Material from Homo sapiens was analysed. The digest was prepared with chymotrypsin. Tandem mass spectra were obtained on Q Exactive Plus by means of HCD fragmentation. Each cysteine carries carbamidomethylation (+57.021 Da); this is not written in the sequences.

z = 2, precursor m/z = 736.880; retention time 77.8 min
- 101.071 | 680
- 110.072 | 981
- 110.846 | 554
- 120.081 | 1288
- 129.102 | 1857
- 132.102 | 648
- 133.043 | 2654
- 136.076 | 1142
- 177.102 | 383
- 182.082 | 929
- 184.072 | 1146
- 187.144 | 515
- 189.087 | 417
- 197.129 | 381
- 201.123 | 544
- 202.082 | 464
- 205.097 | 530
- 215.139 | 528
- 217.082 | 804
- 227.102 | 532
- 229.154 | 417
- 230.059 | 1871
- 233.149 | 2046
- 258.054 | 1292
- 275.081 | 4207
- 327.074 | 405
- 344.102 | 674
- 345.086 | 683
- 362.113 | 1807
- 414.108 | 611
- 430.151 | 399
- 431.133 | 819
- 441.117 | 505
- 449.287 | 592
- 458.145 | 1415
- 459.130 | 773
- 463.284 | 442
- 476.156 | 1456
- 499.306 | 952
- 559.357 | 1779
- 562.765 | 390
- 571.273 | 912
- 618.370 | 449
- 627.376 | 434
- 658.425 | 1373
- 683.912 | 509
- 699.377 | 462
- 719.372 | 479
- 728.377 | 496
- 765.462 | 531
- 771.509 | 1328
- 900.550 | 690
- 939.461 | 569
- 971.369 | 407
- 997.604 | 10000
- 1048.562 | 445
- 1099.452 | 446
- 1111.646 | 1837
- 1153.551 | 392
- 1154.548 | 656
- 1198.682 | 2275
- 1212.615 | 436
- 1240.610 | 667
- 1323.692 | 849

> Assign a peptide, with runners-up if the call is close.
CNSNPELVRAVTL, high, 99%

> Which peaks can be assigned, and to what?
132.10 y1, 133.04 a1, 184.07 NS-H2O internal, 201.12 VT internal, 202.08 NS internal, 215.14 y2-H2O, 227.10 PE internal, 233.15 y2, 258.05 b2-NH3, 275.08 b2, 344.10 b3-H2O, 345.09 b3-NH3, 362.11 b3, 458.15 b4-H2O, 459.13 b4-NH3, 476.16 b4, 499.31 y9(2+), 559.36 y5, 562.77 b10-NH3(2+), 571.27 b10(2+), 658.43 y6, 771.51 y7, 900.55 y8, 997.60 y9, 1111.65 y10, 1198.68 y11, 1212.62 a11, 1240.61 b11

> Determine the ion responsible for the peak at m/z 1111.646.
The ion y10 gives the peak at m/z 1111.646; it corresponds to the last 10 residues (NPELVRAVTL), charge 1+.

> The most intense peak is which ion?
mz=997.604; ion=y9; description=the last 9 residues (PELVRAVTL), charge 1+

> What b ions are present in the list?
b2, b3, b4, b10 and b11.